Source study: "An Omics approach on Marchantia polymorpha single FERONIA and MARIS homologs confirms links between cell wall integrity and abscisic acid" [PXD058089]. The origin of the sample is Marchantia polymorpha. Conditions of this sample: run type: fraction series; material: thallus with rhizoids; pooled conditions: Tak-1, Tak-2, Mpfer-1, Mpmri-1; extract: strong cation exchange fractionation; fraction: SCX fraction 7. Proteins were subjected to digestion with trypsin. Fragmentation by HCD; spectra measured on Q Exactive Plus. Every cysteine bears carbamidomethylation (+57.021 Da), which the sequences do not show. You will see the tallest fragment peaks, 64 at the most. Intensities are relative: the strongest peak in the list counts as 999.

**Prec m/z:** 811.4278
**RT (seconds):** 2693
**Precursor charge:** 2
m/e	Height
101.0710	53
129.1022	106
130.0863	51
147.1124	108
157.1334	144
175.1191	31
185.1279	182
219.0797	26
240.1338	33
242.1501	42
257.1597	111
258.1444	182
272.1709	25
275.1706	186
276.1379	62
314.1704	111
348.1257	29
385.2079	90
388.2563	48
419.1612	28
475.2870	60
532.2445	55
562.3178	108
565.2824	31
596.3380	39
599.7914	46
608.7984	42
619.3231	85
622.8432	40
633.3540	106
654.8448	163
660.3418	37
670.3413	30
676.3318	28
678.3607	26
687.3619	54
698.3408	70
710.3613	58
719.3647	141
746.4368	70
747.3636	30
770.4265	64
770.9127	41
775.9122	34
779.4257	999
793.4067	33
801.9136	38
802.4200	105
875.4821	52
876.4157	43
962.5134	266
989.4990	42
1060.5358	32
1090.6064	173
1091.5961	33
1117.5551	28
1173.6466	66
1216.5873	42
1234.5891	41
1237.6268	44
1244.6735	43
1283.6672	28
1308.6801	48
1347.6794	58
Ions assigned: 101.0710 [imm Q], 129.1022 [y1-H2O], 130.0863 [y1-NH3], 147.1124 [y1], 157.1334 [a2], 185.1279 [b2], 219.0797 [int(AM(ox))], 242.1501 [int(IQ)], 257.1597 [y2-H2O], 258.1444 [y2-NH3], 275.1706 [y2], 276.1379 [int(M(ox)K)], 314.1704 [b3], 385.2079 [b4], 388.2563 [y3], 475.2870 [y4], 532.2445 [b5], 562.3178 [y5], 565.2824 [b11-H2O(2+)], 596.3380 [b6-CH4SO], 608.7984 [b12-H2O(2+)], 619.3231 [y11(2+)], 622.8432 [y12-CH4SO(2+)], 633.3540 [y6], 654.8448 [y12(2+)], 660.3418 [b6], 687.3619 [y13-CH4SO(2+)], 710.3613 [y13-H2O(2+)], 719.3647 [y13(2+)], 746.4368 [y7], 747.3636 [b7], 775.9122 [y14(2+)], 779.4257 [prec-CH4SO(2+)], 802.4200 [prec-H2O(2+)], 875.4821 [y8], 876.4157 [b8], 962.5134 [y9], 989.4990 [b9], 1060.5358 [b10], 1090.6064 [y10], 1173.6466 [y11-CH4SO], 1216.5873 [b12-H2O], 1234.5891 [b12], 1244.6735 [y12-CH4SO], 1308.6801 [y12], 1347.6794 [b13]
Candidates:
* ALEAM(ox)KSELASSIQK (99%)
Modified residues: oxidation on M5
Chemical formula: C68H120N18O25S
Calculated monoisotopic mass: 1620.8393 Da
Precursor mass error: +1.1 ppm
Matched intensity: 88%
Cleavages seen: 14 of 14
Protein: Malate dehydrogenase (AXG93_4905s1040, A0A176VHL4)
Taxon: Marchantia polymorpha